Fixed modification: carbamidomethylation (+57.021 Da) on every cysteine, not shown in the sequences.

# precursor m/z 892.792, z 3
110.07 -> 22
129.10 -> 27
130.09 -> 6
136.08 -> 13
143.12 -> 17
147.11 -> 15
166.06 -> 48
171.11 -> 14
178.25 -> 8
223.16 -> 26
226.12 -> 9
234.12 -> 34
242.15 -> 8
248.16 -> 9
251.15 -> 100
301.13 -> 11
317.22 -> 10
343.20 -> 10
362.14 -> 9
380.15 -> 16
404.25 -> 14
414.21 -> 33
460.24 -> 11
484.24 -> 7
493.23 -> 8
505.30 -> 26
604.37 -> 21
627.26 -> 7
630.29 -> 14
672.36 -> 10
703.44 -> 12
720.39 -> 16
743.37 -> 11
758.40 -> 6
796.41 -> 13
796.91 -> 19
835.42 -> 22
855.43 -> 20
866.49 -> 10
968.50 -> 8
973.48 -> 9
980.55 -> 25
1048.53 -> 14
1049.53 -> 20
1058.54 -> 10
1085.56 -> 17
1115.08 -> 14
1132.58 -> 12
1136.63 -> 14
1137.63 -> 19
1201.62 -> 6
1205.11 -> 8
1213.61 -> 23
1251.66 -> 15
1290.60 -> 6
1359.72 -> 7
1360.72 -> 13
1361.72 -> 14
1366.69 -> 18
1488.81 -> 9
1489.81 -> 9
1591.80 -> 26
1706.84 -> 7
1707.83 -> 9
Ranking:
  IHYSEIKVDPQN[Deamidated]DGVNYVVTSGLK 95%
Theoretical neutral mass: 2675.3443 Da
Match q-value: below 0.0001
Fragment annotation: 110.07 is H immonium; 129.10 is y1-H2O; 130.09 is y1-NH3; 136.08 is Y immonium; 143.12 is int(GL-CO); 147.11 is y1; 171.11 is int(GL); 223.16 is a2; 226.12 is int(PQ); 251.15 is b2; 301.13 is int(HY); 317.22 is y3; 343.20 is int(KVD); 362.14 is int(YSE-H2O); 380.15 is int(YSE); 404.25 is y4; 414.21 is b3; 493.23 is int(YSEI); 505.30 is y5; 604.37 is y6; 630.29 is b5; 703.44 is y7; 743.37 is b6; 796.41 is y15++; 796.91 is y15++ 13C; 866.49 is y8; 980.55 is y9; 1085.56 is b9; 1136.63 is y11; 1137.63 is y11 13C; 1205.11 is y22-NH3++; 1213.61 is y22++; 1251.66 is y12; 1366.69 is y13; 1591.80 is y15; 1706.84 is y16; 1707.83 is y16 13C

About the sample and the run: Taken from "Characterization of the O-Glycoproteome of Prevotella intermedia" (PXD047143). Sample from Prevotella intermedia ATCC 25611 = DSM 20706. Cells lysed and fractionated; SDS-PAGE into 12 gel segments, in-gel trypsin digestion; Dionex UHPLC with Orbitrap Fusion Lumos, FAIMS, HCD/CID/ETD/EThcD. Experimental condition: strain: ATCC 25611. Digest: trypsin. The data come from Orbitrap Fusion Lumos.